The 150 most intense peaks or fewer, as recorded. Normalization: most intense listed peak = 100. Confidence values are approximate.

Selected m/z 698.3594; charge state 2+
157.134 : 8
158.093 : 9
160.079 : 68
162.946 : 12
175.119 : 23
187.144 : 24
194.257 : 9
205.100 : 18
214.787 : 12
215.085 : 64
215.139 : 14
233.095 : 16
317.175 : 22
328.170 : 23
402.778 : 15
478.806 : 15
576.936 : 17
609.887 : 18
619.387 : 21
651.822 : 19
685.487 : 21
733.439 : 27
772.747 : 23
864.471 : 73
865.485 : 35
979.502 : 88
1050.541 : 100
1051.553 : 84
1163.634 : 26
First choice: MTLADMNALLFR
Posterior probability: 0.99
PTMs: none
Formula: C61H102N16O17S2
Theoretical neutral mass: 1394.7050 Da
Bond coverage: 7 of 11
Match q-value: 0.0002
Measured neutral mass: 1394.704 Da
Ions assigned:
- 175.119: y1 +R
- 619.387: y5
- 733.439: y6 +N
- 864.471: y7 +M
- 979.502: y8 +D
- 1050.541: y9 +A
- 1163.634: y10 +L
- 233.095: b2 +MT
- 158.093: y1-NH3
- 215.085: b2-H2O
- 328.170: b3-H2O
- 205.100: a2
- 187.144: internal-TL-CO
- 215.139: internal-TL
- 1051.553: y9 13C

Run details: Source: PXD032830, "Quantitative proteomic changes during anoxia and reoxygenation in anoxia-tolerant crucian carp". Conditions of this sample: organism: Carassius carassius. The digesting enzyme was trypsin. Measurements were performed with Q Exactive as the instrument.